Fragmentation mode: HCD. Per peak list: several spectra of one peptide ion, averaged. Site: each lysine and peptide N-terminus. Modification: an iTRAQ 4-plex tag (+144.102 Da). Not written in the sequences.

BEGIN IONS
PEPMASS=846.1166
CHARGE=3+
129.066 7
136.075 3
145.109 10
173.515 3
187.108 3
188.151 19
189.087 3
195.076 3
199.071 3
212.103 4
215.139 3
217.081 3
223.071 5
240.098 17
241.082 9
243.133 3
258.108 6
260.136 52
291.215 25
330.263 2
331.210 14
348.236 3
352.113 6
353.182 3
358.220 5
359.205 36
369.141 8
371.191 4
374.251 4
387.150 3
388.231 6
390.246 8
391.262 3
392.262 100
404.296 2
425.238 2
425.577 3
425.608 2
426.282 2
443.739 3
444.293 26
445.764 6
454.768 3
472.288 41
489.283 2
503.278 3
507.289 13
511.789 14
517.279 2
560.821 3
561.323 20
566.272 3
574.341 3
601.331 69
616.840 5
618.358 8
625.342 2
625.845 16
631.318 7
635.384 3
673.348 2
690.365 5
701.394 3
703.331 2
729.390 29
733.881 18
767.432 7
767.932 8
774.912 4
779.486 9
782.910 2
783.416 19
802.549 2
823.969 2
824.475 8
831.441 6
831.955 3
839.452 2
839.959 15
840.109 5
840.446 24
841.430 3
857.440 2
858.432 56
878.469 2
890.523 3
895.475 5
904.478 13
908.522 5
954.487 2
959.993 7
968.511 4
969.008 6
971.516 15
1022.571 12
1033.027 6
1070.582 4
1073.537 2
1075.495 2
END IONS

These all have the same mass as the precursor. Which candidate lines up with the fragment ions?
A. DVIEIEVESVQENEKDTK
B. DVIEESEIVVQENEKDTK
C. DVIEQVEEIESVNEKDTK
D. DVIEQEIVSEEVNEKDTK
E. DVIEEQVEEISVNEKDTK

Option: D; peptide: DVIEQEIVSEEVNEKDTK. Matches (b and y ions) = 15 for A, 15 for B, 18 for C, 26 for D and 18 for E.

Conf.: 99%
Explained peaks: {"392.262": "y2", "601.331": "b4", "858.432": "b6", "260.136": "b1", "472.288": "b3", "359.205": "b2", "729.390": "b5", "444.293": "a3", "291.215": "y1", "840.446": "precursor-NH3 3+", "561.323": "y7 2+", "783.416": "y11 2+", "733.881": "y10 2+", "240.098": "int. EQ-H2O", "625.845": "y8 2+", "839.959": "y12 2+", "971.516": "b7", "511.789": "y6 2+", "331.210": "a2", "507.289": "y3", "904.478": "y13 2+", "1022.571": "y6", "145.109": "tag ion", "779.486": "y4", "390.246": "y4 2+", "369.141": "int. EQE-H2O", "959.993": "y14-NH3 2+", "631.318": "int. NEKD", "831.441": "y12-NH3 2+", "1033.027": "y15 2+", "969.008": "y14 2+ isotope", "388.231": "int. KD", "258.108": "int. EQ", "445.764": "y5-H2O 2+", "908.522": "y5", "690.365": "y9 2+", "616.840": "y8-H2O 2+", "840.109": "precursor-H2O 3+", "895.475": "y13-H2O 2+", "968.511": "y14 2+", "371.191": "int. IEQ", "374.251": "y2-H2O", "1070.582": "b8", "701.394": "a5", "387.150": "int. EQE", "831.955": "y12-NH3 2+ isotope", "503.278": "y6-NH3 2+", "454.768": "y5 2+", "217.081": "int. SE", "353.182": "int. IEQ-H2O", "199.071": "int. SE-H2O", "215.139": "int. IE-CO", "187.108": "int. VS", "189.087": "int. SE-CO", "890.523": "y5-H2O", "243.133": "int. IE", "954.487": "b7-NH3", "489.283": "y3-H2O", "517.279": "int. EKD"}